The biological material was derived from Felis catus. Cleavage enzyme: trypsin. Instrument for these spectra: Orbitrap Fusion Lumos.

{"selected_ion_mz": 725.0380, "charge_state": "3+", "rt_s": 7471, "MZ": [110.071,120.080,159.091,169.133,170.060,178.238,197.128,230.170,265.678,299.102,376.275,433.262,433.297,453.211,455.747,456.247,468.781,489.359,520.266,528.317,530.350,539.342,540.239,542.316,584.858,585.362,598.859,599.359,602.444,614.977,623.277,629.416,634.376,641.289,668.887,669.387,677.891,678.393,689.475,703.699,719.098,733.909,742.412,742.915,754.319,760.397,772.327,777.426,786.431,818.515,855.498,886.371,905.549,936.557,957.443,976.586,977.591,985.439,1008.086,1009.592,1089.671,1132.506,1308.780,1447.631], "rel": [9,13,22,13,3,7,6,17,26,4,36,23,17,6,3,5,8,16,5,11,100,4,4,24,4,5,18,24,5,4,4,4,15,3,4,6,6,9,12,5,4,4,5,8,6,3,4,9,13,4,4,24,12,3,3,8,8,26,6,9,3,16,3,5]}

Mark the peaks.
- 110.07: immonium H
- 120.08: immonium F
- 159.09: immonium W
- 169.13: int. PV-CO
- 197.13: int. PV
- 230.17: whole tag
- 265.68: y3++
- 376.28: y1
- 433.30: y2
- 453.21: b4
- 530.35: y3
- 540.24: b5
- 623.28: b6-H2O
- 629.42: y4
- 641.29: b6
- 754.32: b7-H2O
- 772.33: b7
- 886.37: b8
- 957.44: a9
- 985.44: b9
- 1132.51: b10
- 1447.63: b12

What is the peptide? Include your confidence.
* DVTHSTMNVFWEPVPGK(+229.16) | 0.99